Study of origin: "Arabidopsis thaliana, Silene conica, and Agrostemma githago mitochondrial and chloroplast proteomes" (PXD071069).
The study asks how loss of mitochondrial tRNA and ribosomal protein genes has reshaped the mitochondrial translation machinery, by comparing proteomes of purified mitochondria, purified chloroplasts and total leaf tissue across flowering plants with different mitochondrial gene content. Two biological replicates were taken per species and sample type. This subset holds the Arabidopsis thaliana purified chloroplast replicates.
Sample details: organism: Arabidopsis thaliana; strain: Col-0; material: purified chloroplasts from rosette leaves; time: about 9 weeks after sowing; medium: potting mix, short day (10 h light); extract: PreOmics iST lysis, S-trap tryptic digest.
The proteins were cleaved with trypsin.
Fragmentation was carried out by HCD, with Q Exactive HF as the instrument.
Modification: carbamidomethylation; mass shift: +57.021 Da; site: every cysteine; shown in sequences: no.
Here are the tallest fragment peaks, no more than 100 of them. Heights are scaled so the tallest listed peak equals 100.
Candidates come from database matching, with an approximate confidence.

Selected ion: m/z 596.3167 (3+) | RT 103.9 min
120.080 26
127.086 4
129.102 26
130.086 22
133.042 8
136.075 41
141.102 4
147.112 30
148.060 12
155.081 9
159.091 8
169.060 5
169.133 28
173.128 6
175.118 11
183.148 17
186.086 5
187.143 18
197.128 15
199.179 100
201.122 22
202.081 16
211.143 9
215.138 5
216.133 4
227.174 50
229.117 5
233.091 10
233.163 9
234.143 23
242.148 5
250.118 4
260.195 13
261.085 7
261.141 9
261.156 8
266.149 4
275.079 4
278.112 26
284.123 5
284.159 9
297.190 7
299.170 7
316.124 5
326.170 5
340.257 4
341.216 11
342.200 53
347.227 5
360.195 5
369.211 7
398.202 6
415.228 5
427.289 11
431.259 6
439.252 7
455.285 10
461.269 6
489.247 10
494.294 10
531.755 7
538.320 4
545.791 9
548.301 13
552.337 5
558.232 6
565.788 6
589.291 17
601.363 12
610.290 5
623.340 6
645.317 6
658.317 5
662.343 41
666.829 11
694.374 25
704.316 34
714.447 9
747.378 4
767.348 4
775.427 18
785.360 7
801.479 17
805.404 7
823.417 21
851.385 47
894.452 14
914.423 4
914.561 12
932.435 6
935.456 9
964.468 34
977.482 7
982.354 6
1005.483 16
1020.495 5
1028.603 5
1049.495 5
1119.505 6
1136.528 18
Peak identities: 129.10 (y(1)-H2O), 130.09 (y(1)-NH3), 133.04 (imm C(cam)), 147.11 (y(1)), 199.18 (a(2)), 216.13 (y(2)-H2O), 227.17 (b(2)), 234.14 (y(2)), 266.15 (PVS-H2O internal), 284.16 (PVS internal), 316.12 (NSN internal), 326.17 (DIP internal), 342.20 (b(3)), 347.23 (y(3)), 398.20 (PVSN internal), 427.29 (a(4)), 439.25 (IDIP internal), 455.29 (b(4)), 461.27 (y(4)), 548.30 (y(5)), 552.34 (b(5)), 558.23 (PVSNC internal), 645.32 (y(6)-NH3), 658.32 (y(12)-NH3^2), 662.34 (y(6)), 666.83 (y(12)^2), 775.43 (y(7)), 935.46 (y(8)), 1049.50 (y(9)), 1119.51 (y(10)-NH3), 1136.53 (y(10))
Best hit: LIDIPVSNCLNSNISK (confidence 99%)
Modifications: only the fixed ones | Precursor error: -0.7 ppm | Share of listed intensity explained: 40% | Cleavages seen: 14 of 15 | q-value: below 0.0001 | Precursor neutral mass: 1785.928 Da
Probable second peptide in the scan: YNLSLGLGLNK, charge 2, m/z 596.34; its peaks: 261.16 (y(2)), 278.11 (b(2)), 431.26 (y(4)), 601.36 (y(6)), 714.45 (y(7)), 801.48 (y(8)), 914.56 (y(9)), 1028.60 (y(10))